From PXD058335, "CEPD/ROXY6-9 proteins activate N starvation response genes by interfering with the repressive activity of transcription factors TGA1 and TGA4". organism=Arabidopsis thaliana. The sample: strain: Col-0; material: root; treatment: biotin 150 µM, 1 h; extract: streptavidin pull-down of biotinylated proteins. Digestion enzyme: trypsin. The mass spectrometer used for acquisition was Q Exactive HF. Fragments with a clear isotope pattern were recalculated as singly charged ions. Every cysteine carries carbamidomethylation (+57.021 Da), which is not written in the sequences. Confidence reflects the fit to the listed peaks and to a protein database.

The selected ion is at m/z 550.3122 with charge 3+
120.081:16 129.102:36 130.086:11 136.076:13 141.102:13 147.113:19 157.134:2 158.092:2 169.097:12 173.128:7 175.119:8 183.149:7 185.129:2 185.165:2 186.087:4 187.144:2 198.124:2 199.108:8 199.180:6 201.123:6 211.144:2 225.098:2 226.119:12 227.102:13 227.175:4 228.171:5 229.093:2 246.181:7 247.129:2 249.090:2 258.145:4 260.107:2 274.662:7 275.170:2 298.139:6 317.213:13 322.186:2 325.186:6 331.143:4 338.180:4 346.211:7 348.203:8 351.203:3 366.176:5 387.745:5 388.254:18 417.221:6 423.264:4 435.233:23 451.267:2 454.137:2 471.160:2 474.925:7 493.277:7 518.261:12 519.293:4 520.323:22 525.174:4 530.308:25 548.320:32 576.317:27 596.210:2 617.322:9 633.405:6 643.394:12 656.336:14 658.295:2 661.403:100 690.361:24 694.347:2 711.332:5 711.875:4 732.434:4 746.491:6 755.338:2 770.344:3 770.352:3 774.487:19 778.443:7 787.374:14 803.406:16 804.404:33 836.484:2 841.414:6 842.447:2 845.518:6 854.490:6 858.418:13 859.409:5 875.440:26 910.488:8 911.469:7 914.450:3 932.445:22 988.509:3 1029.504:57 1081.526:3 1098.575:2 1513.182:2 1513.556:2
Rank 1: PIHSILIANNGMAAVK 0.99
PTMs: none
Formula: C73H125N21O20S
Error: +1.0 ppm
Share of listed intensity explained: 61%
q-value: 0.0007
Annotation:
* 147.11 = y1
* 246.18 = y2
* 317.21 = y3
* 388.25 = y4
* 519.29 = y5
* 576.32 = y6
* 690.36 = y7
* 804.40 = y8
* 875.44 = y9
* 211.14 = b2
* 348.20 = b3
* 435.23 = b4
* 548.32 = b5
* 274.66 = b5²⁺
* 661.40 = b6
* 774.49 = b7
* 387.75 = b7²⁺
* 845.52 = b8
* 423.26 = b8²⁺
* 129.10 = y1-H2O
* 130.09 = y1-NH3
* 228.17 = y2-H2O
* 787.37 = y8-NH3
* 858.42 = y9-NH3
* 417.22 = b4-H2O
* 530.31 = b5-H2O
* 643.39 = b6-H2O
* 183.15 = a2
* 520.32 = a5
* 633.41 = a6
* 746.49 = a7
* 157.13 = int(IA-CO)
* 158.09 = int(AN-CO)
* 173.13 = int(SI-CO)
* 185.13 = int(IA)
* 186.09 = int(AN)
* 199.18 = int(IL-CO)
* 201.12 = int(SI)
* 225.10 = int(HS)
* 227.18 = int(IL)
* 229.09 = int(NN)
* 260.11 = int(GMA)
* 331.14 = int(GMAA)
* 338.18 = int(IHS)
* 451.27 = int(IHSI)